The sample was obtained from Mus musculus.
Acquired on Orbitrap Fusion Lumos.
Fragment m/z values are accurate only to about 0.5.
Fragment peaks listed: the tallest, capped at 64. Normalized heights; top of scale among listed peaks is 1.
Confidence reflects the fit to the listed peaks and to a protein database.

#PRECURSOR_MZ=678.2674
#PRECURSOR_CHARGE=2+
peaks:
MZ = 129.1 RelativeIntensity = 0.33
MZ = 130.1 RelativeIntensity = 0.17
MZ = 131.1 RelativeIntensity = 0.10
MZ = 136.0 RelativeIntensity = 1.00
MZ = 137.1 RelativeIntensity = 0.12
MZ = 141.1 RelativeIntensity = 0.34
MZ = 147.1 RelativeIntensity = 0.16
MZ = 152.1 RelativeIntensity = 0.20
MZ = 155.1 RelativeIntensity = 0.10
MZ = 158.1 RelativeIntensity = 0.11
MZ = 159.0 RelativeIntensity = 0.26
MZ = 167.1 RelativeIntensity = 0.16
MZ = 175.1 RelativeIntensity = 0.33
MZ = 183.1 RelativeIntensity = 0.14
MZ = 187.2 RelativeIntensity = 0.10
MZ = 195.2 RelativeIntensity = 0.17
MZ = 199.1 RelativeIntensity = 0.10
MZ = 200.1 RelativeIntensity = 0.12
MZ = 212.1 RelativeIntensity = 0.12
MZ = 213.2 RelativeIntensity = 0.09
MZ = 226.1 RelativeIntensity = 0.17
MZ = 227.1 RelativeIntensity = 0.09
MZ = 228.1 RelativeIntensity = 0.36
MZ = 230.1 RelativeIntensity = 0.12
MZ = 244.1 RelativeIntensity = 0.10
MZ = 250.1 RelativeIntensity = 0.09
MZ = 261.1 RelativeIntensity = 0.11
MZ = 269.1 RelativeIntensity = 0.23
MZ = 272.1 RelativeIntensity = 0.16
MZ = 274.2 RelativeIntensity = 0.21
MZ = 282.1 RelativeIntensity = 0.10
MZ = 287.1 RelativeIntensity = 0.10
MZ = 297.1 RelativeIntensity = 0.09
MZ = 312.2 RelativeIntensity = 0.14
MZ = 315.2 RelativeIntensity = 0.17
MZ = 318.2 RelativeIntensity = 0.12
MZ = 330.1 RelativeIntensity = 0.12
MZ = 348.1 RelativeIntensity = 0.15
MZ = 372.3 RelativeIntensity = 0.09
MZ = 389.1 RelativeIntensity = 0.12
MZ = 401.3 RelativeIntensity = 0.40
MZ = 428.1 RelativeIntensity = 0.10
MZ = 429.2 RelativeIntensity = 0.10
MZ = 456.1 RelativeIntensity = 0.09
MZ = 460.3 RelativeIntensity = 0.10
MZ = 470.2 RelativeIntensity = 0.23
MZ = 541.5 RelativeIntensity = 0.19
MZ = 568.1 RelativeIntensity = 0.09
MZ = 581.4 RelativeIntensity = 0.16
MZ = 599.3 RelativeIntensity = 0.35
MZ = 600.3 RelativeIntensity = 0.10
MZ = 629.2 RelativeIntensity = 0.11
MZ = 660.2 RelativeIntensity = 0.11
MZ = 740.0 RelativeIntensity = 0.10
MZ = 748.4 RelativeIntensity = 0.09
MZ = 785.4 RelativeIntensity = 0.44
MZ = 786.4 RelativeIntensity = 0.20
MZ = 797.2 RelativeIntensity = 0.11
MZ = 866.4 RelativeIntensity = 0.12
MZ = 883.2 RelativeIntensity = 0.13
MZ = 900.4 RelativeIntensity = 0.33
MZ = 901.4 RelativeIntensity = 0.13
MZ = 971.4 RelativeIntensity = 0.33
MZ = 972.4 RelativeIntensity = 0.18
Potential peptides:
* GTQADWES[+79.9663]PER, confident, 99%
Modifications: phosphorylation on S8
Molecular formula: C53H79N16O24P
Precursor mass error: +0.9 ppm
Bonds covered: 5 of 10
From protein: Voltage-dependent R-type calcium channel subunit alpha-1E (Cacna1e, Q61290)
Residues: 2066-2076
Taxon: Mus musculus
Neutral mass: 1354.520 Da
Ions assigned: 141.1 = b2-H2O | 158.1 = y1-NH3 | 175.1 = y1 | 269.1 = b3-H2O | 287.1 = b3 | 330.1 = a4 | 401.3 = y3 | 456.1 = b5-NH3 | 470.2 = y4-H3PO4 | 568.1 = y4 | 599.3 = y5-H3PO4 or y9++ | 629.2 = prec-H3PO4++ | 785.4 = y6-H3PO4 | 786.4 = y6-H3PO4 isotope | 883.2 = y6 | 900.4 = y7-H3PO4 | 901.4 = y7-H3PO4 isotope | 971.4 = y8-H3PO4 | 972.4 = y8-H3PO4 isotope